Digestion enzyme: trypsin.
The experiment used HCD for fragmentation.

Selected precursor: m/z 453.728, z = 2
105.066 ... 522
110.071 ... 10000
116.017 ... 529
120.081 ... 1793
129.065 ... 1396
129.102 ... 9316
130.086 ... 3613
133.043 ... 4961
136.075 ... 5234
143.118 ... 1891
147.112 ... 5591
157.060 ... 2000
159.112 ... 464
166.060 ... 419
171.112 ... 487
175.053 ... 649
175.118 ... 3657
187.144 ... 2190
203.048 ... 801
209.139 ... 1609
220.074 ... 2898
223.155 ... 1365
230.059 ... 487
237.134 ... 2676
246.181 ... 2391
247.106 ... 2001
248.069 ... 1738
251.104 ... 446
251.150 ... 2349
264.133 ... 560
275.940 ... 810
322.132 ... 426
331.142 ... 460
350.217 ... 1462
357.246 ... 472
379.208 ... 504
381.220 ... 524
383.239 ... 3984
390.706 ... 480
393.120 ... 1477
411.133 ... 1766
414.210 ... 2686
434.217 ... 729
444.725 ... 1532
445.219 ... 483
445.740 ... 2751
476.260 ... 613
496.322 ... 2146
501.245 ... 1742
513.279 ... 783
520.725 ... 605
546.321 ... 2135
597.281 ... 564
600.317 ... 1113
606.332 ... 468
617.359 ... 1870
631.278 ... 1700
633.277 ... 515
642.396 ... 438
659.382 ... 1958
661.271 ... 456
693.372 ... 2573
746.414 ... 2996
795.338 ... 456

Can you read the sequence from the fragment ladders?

With m/z 453.728 and charge 2+, the precursor has a neutral mass of 905.441 Da.

Here is the y series, read from the C-terminus and starting from water plus a proton (19.018):
y1 147.112: +128.094 = K
y2 246.181: +99.069 = V
y3 383.239: +137.058 = H
y4 496.322: +113.083 = L/I
y5 659.382: +163.060 = Y
y6 746.414: +87.032 = S
Spacing between the final y ion and MH+: 160.03 = C(+57.02)

b series from the N-terminal end, starting value H+ (1.007):
b2 248.069: +247.062 = a gap that could be C(+57.02) + S
b3 411.133: +163.064 = Y
b5 661.271: +250.138 = a gap that could be H + L/I
Spacing between the final b ion and MH+ minus water: 227.17 = a gap that could be K + V

The spectrum is assigned to C[Carbamidomethyl]SYIHVK, calculated mass 905.443 Da. The steps do not tell L from I, so the letters chosen there are not shown by the ladders.

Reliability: very strong, 99%
Ion assignments: 110.071: imm. H; 129.102: y1-H2O; 130.086: y1-NH3; 133.043: a1; 136.075: imm. Y; 147.112: y1; 209.139: HV-CO internal; 220.074: a2; 223.155: IH-CO internal; 230.059: b2-H2O; 237.134: HV internal; 246.181: y2; 248.069: b2; 251.104: SY internal; 251.150: IH internal; 322.132: b5-H2O²⁺; 331.142: b5²⁺; 350.217: IHV internal; 383.239: y3; 393.120: b3-H2O; 411.133: b3; 414.210: YIH internal; 444.725: precursor-H2O²⁺; 445.219: precursor-NH3²⁺; 496.322: y4; 501.245: SYIH internal; 513.279: YIHV internal; 633.277: a5; 659.382: y5; 661.271: b5; 746.414: y6